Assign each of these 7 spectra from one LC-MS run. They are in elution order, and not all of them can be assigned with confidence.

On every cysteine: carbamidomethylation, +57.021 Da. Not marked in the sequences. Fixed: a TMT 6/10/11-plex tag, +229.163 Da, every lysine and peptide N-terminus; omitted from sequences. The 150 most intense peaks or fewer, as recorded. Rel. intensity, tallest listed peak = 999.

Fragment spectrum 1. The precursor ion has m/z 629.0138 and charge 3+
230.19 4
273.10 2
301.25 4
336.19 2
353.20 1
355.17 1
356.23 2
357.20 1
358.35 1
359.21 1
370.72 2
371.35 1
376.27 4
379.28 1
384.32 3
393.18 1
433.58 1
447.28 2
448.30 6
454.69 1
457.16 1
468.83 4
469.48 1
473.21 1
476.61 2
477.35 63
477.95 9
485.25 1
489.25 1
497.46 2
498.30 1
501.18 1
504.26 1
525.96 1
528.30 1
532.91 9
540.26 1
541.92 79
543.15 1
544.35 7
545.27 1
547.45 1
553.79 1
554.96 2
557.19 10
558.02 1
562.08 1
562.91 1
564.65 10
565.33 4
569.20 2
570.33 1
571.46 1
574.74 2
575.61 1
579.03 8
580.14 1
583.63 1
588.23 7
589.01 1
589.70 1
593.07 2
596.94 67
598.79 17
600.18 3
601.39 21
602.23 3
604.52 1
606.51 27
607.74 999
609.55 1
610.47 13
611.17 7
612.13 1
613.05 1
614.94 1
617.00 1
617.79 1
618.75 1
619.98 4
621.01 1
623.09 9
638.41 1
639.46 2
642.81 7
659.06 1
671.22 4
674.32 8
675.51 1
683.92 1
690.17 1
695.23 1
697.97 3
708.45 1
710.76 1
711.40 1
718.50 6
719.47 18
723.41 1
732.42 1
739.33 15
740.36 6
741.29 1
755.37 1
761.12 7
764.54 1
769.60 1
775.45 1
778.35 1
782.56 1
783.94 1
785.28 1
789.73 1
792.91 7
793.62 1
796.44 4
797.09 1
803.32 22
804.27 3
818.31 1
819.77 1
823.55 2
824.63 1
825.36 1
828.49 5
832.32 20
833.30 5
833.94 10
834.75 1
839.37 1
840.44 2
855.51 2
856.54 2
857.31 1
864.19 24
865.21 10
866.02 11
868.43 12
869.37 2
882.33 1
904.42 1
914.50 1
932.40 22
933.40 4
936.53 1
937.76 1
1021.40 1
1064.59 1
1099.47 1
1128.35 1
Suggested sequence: AM(ox)PEEEPVRGPAK
Confidence: 90%
Backbone bonds with an ion: 4 of 12
Source protein: Probable ATP-dependent RNA helicase DDX27 (DDX27, Q96GQ7)
Taxon: Homo sapiens
Assigned peaks: y7^2 477.35, y8^2 541.92, y4 601.39, y4 isotope 602.23, y9^2 606.51, b5 803.32, b5 isotope 804.27, b6 932.40, b6 isotope 933.40

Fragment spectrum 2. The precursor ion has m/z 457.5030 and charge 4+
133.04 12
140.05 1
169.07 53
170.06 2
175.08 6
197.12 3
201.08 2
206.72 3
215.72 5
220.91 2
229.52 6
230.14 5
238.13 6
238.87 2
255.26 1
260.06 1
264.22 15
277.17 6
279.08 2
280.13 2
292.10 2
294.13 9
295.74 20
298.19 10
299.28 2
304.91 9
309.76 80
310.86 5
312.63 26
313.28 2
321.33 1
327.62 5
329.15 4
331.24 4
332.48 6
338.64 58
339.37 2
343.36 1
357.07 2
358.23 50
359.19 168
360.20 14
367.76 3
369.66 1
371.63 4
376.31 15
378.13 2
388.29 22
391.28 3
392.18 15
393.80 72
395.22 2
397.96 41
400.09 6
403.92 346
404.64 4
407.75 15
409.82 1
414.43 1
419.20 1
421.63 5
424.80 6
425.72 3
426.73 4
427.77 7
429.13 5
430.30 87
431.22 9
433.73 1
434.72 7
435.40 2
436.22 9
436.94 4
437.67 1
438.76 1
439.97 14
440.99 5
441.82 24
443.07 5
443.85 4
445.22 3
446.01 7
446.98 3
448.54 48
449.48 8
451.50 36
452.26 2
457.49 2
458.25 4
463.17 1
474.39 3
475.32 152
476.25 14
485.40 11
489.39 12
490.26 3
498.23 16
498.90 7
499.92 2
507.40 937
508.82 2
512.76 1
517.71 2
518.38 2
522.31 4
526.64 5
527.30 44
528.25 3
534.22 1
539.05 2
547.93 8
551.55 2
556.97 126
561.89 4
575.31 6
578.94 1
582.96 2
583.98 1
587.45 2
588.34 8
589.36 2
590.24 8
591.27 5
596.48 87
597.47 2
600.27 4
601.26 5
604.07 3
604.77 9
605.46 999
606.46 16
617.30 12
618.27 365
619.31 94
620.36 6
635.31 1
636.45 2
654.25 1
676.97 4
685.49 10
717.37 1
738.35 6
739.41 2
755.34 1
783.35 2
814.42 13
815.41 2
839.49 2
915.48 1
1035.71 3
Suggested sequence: EVCPVTHRPALYR
Confidence: 99%
Backbone bonds with an ion: 6 of 12
Source protein: Vacuolar protein sorting-associated protein 72 homolog (VPS72, Q15906)
Taxon: Homo sapiens
Assigned peaks: b3^2 309.76, y8^3 338.64, b4^2 358.23, b1 359.19, b1 isotope 360.20, y6^2 388.29, y10^3 or b8^3 403.92, a2 430.30, y8^2 507.40, y9^2 556.97, y10-18^2 or b8-17^2 596.48, y10^2 605.46, b3 618.27, y5 619.31, y5 isotope 620.36

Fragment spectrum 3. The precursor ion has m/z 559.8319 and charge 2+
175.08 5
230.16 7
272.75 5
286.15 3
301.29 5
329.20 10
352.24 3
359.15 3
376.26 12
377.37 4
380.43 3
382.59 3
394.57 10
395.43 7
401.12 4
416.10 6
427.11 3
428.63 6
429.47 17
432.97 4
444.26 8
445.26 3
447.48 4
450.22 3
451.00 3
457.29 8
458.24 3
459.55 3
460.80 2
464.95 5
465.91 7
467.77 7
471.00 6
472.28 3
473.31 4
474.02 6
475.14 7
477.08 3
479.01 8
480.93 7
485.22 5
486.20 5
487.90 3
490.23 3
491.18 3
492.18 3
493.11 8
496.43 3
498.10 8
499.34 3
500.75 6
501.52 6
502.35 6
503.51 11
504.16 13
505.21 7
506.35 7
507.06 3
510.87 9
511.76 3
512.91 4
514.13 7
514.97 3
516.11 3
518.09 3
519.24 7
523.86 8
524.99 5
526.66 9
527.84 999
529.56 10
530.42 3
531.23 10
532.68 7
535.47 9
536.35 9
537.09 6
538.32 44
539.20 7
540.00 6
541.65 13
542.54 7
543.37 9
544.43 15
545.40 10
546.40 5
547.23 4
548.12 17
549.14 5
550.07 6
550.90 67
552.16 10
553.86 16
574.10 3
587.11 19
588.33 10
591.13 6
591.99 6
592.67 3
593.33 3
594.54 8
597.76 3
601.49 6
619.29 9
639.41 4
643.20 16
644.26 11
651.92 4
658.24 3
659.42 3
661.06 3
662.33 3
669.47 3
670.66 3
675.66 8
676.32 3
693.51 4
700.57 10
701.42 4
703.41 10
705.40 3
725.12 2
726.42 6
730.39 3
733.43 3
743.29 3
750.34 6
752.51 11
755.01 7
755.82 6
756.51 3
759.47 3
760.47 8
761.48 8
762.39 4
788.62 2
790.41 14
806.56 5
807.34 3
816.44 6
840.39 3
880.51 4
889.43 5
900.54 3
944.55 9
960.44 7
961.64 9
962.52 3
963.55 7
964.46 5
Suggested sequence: VQVM(ox)LQR
Confidence: 60%
Runners-up: other (40%)
Assigned peaks: b3-18 538.32, b3-18 isotope 539.20, precursor-18^2 550.90

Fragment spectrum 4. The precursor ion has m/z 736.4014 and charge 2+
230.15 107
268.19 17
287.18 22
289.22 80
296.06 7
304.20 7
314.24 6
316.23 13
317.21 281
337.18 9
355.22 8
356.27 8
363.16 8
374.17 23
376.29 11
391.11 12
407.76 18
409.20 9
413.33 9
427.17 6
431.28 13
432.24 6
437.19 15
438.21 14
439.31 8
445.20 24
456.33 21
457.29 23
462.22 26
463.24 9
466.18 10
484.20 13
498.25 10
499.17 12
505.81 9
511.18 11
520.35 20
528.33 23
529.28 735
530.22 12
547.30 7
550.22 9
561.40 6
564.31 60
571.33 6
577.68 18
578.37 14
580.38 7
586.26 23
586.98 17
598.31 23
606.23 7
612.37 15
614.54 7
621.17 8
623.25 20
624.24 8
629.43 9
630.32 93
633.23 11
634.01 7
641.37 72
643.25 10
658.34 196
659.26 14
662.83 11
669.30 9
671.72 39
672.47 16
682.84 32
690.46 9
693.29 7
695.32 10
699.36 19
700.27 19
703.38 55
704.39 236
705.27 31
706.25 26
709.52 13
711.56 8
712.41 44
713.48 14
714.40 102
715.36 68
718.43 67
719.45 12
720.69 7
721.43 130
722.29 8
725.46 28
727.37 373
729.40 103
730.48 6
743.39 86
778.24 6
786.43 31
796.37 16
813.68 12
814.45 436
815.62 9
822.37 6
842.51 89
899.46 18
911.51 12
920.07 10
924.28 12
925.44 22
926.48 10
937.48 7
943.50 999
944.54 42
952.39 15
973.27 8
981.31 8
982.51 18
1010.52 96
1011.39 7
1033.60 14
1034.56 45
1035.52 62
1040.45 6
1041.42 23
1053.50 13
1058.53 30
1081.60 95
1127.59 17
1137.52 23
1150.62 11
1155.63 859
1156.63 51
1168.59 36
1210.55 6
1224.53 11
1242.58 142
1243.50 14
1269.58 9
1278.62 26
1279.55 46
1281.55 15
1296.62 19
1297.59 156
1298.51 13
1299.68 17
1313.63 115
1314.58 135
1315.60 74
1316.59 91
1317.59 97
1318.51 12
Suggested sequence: SPDTLAPVASER
Confidence: 99%
Backbone bonds with an ion: 10 of 11
Source protein: CBP80/20-dependent translation initiation factor (CTIF, O43310)
Taxon: Homo sapiens
Assigned peaks: y2-17 287.18, a1 289.22, b1 317.21, y3-17 374.17, y4-17 445.20, y4 462.22, y4 isotope 463.24, b3 529.28, b3 isotope 530.22, b4 630.32, y6-17 641.37, y6 658.34, y6 isotope 659.26, y7-17 712.41, y7-17 isotope 713.48, b5-18 725.46, precursor-18^2 727.37, y7 729.40, y7 isotope 730.48, b5 743.39, a6 786.43, b6 814.45, b6 isotope 815.62, y8 842.51, y9-18 925.44, y9 943.50, y9 isotope 944.54, b8 1010.52, b8 isotope 1011.39, y10-17 1041.42, y10 1058.53, b9 1081.60, y11-18 1137.52, y11 1155.63, y11 isotope 1156.63, b10 1168.59, b11 1297.59, b11 isotope 1298.51

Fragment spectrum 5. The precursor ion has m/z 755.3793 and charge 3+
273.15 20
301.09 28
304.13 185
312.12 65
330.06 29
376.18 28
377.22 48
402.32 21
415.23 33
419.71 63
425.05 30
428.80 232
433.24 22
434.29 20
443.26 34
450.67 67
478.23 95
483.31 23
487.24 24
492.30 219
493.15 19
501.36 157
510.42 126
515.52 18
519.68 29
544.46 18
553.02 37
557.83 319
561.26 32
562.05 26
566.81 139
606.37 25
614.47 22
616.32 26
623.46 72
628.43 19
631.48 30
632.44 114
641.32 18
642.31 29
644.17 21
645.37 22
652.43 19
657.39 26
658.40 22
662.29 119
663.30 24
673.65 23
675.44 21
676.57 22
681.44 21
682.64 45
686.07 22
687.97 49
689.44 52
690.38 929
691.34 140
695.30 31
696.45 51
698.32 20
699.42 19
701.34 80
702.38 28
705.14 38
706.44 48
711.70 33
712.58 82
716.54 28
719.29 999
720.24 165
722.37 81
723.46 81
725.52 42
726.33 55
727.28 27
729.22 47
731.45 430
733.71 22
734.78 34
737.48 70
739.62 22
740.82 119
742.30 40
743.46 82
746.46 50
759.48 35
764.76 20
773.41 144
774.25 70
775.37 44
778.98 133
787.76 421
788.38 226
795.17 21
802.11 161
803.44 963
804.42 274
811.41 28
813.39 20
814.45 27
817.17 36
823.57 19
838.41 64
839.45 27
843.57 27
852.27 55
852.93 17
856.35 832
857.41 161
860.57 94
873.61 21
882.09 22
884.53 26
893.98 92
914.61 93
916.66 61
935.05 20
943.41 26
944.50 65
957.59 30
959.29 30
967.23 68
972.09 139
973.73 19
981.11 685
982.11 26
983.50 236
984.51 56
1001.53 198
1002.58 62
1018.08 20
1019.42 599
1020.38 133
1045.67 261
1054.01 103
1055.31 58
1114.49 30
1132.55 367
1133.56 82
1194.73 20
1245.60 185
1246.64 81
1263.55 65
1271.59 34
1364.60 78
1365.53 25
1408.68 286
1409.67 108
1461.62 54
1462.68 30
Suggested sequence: FTPDIPTMLYHGTQEER
Confidence: 99%
Backbone bonds with an ion: 14 of 16
Source protein: Lymphoid-specific helicase (HELLS, Q9NRZ9)
Taxon: Homo sapiens
Assigned peaks: y2 304.13, b1 377.22, y7^2 428.80, y3 433.24, b2 478.23, y8-18^2 or b7^2 501.36, y8^2 510.42, b8-18^2 or y9-18^2 557.83, y4 561.26, y9^2 or b8^2 566.81, y10^2 632.44, y5 662.29, y5 isotope 663.30, b4 690.38, b4 isotope 691.34, y6-18 701.34, y6-18 isotope 702.38, y6 719.29, y6 isotope 720.24, y12-18^2 722.37, y12^2 731.45, b11^2 773.41, y13-18^2 778.98, y13^2 787.76, b12^2 802.11, b5 803.44, b5 isotope 804.42, y7 856.35, y7 isotope 857.41, y15^2 893.98, y16^2 944.50, b15-18^2 972.09, b15^2 981.11, b7-18 983.50, b7-18 isotope 984.51, b7 1001.53, b7 isotope 1002.58, y8 1019.42, y8 isotope 1020.38, b16^2 1045.67, y9 or b8 1132.55, b9 1245.60, b9 isotope 1246.64, y10 1263.55, y11 1364.60, y11 isotope 1365.53, b10 1408.68, b10 isotope 1409.67, y12 1461.62, y12 isotope 1462.68

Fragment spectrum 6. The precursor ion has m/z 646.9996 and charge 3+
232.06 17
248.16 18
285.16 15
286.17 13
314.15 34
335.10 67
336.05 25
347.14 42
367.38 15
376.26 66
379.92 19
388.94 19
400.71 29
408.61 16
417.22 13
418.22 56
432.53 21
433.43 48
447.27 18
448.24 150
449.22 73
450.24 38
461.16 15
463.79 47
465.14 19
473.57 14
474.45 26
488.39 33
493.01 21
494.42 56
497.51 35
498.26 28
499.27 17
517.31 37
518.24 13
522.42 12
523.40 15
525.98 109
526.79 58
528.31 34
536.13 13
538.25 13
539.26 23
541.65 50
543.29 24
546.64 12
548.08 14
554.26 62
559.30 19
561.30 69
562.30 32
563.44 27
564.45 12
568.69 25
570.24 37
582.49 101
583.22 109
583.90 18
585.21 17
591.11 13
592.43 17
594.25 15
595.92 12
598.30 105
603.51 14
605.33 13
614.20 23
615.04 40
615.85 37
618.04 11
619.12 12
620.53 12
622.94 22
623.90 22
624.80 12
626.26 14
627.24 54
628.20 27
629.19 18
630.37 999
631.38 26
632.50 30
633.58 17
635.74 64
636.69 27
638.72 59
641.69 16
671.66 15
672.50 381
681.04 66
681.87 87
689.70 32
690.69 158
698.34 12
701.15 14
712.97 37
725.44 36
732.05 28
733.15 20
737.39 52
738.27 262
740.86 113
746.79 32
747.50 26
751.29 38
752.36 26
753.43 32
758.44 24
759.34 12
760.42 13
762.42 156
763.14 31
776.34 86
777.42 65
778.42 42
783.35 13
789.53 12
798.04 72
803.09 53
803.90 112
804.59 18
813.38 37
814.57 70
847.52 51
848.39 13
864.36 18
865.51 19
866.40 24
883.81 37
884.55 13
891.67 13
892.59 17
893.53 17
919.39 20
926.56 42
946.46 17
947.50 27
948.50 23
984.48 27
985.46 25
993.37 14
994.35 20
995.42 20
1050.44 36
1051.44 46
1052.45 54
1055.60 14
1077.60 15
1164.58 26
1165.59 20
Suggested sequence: SAM(ox)SEIEGIQSLICR
Confidence: 99%
Backbone bonds with an ion: 6 of 14
Source protein: Rho guanine nucleotide exchange factor 18 (ARHGEF18, Q6ZSZ5)
Taxon: Homo sapiens
Assigned peaks: y2 335.10, y3 448.24, b8^2 525.98, y4 561.30, y4 isotope 562.30, b9^2 582.49, y5-18 630.37, b5 751.29, y6 776.34, b8 1050.44

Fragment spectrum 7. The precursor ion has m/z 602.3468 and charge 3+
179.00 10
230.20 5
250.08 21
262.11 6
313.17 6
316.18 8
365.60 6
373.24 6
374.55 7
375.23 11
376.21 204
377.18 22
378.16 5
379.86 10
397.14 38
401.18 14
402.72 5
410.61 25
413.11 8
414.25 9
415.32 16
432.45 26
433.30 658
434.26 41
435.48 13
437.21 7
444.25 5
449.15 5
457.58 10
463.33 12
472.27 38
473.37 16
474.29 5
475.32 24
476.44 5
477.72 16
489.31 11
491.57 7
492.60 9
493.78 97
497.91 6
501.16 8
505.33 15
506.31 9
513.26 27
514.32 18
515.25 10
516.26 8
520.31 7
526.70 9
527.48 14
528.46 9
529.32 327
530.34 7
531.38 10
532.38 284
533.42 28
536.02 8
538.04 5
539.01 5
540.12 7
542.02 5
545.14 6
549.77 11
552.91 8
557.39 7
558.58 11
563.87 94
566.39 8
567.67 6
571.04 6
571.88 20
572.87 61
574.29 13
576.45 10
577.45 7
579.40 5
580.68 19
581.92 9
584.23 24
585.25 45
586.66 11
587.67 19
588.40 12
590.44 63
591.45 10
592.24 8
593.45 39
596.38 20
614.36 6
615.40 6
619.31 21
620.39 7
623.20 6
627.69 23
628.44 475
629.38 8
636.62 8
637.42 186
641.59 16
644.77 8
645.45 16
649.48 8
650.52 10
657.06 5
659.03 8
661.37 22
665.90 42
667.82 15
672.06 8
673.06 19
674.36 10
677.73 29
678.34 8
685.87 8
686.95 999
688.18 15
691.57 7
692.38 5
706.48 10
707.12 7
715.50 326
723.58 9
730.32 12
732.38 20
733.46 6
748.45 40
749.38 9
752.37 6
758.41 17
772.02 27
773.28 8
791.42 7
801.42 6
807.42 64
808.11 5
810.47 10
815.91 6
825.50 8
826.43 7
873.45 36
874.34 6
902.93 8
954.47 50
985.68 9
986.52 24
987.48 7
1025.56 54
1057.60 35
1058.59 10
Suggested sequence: AICALDLASEVGK
Confidence: 99%
Backbone bonds with an ion: 7 of 12
Source protein: WD repeat-containing protein 54 (WDR54, Q9H977)
Taxon: Homo sapiens
Assigned peaks: y1 376.21, y1 isotope 377.18, y2 433.30, y2 isotope 434.26, b7^2 493.78, b8^2 529.32, y3 532.38, y3 isotope 533.42, b9-18^2 563.87, y9-18^2 571.88, b10-18^2 628.44, b10^2 637.42, y4 661.37, b11^2 686.95, b12^2 715.50, y5 748.45, y5 isotope 749.38, b6 873.45, b6 isotope 874.34, b7 986.52, b7 isotope 987.48, b8 1057.60, b8 isotope 1058.59

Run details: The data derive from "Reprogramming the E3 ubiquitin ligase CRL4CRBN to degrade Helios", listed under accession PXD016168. Species sampled: Homo sapiens. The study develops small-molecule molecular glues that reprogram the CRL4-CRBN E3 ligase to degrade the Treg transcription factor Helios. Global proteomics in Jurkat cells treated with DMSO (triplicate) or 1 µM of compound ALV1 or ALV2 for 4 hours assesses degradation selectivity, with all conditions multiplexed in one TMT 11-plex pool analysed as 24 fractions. Conditions of this sample: run type: fraction series; strain: Jurkat; material: cells; health: T-cell acute lymphoblastic leukemia cell line; time: 4 hours; tmt channels: vehicle (DMSO) x3, ALV1 1 µM, ALV2 1 µM; fraction: 5. Enzyme used for proteolysis: trypsin. MS/MS on Orbitrap Fusion Lumos, fragmentation by CID. Fragment tolerance: 0.5 m/z.